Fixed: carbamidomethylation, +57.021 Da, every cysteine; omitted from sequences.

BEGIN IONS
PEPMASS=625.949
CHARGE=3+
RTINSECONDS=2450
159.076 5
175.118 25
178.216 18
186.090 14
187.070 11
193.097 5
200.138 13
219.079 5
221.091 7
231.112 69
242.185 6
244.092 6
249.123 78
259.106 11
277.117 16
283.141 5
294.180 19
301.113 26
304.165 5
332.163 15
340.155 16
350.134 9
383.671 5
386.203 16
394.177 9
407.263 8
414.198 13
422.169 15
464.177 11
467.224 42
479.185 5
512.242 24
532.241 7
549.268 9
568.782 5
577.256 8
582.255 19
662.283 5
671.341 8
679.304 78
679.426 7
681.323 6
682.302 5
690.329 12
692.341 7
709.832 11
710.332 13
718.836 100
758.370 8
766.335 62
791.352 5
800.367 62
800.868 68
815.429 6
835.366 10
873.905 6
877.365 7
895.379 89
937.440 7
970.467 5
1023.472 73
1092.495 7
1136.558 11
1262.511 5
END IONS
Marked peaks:
mz,ion
159.076,GE-CO internal
175.118,y1
187.070,GE internal
193.097,YG-CO internal
221.091,YG internal
242.185,IK internal
244.092,EN internal
249.123,a2
259.106,b2-H2O
277.117,b2
301.113,GEN internal
304.165,y2
340.155,y5^2+
350.134,YGE internal
383.671,y6^2+
414.198,GENI internal
422.169,b3-H2O
464.177,YGEN internal
467.224,y3
512.242,y8^2+
568.782,y9^2+
582.255,y4
662.283,y5-NH3
679.304,y5
681.323,y11-H2O^2+
690.329,y11^2+
709.832,y12-H2O^2+
710.332,y12-H2O^2+ isotope
718.836,y12^2+
766.335,y6
800.367,y13^2+
800.868,y13^2+ isotope
835.366,b7-H2O
873.905,y14^2+
877.365,y7-H2O
895.379,y7
1023.472,y8
1092.495,b9-H2O
1136.558,y9
Suggested sequence: EFYGENIKESPDYER
Reliability: almost certain, 99%
Other candidates: none
Mods: none
Monoisotopic mass: 1874.8323 Da
Explained intensity: 77%
Bond coverage: 13 of 14
From protein: Aldehyde dehydrogenase family 3 member A2 (ALDH3A2, P51648)
Residues: 267-281
Protein's organism: Homo sapiens

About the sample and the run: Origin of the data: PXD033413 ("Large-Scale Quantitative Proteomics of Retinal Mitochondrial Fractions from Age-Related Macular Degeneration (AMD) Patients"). Sample species: Homo sapiens. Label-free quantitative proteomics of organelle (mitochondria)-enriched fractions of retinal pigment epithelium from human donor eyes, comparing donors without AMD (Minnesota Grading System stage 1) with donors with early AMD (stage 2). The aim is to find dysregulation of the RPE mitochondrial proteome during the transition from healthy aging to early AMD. Experimental condition: material: retinal pigment epithelium, organelle-enriched fraction; clinical group: no AMD (Minnesota Grading System stage 1). Proteins were subjected to digestion with trypsin. Mass spectrometer used: Orbitrap Fusion Lumos.